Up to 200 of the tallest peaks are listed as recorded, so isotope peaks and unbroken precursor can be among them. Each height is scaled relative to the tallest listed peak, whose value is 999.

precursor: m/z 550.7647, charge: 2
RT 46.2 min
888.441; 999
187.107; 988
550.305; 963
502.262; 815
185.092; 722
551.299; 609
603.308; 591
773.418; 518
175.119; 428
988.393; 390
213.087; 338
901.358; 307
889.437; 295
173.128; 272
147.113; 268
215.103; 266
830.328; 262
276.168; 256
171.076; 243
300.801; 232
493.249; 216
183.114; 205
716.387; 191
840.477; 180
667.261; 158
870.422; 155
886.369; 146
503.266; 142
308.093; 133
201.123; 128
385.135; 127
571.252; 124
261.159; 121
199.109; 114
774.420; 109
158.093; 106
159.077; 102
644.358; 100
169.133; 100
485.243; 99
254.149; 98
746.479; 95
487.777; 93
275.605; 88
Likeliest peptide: DPN(+0.98)GLTPETR, probability 99%
Mods: deamidation on N3 | Calculated mass: 1099.5146 Da | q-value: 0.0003 | Taxon: Rattus norvegicus
Explained peaks: y1 (175.119), y2 (276.168), y4 (502.262), y5 (603.308), y6 (716.387), y7 (773.418), y8 (888.441), y9++ (493.249), b2 (213.087), b4 (385.135), y1-NH3 (158.093), y8-H2O (870.422), a2 (185.092), internal-TP (199.109), y4 isotope (503.266), y7 isotope (774.420)

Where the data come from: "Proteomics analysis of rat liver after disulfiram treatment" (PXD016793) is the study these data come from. The sample is from Rattus norvegicus. Sample details: strain: Sprague-Dawley; material: liver; treatment: none (standard diet alone); dose: 0 mg/kg body weight; medium: standard diet; time: 12 weeks. Proteins were cut into peptides with trypsin. Which instrument and fragmentation? Q Exactive and HCD.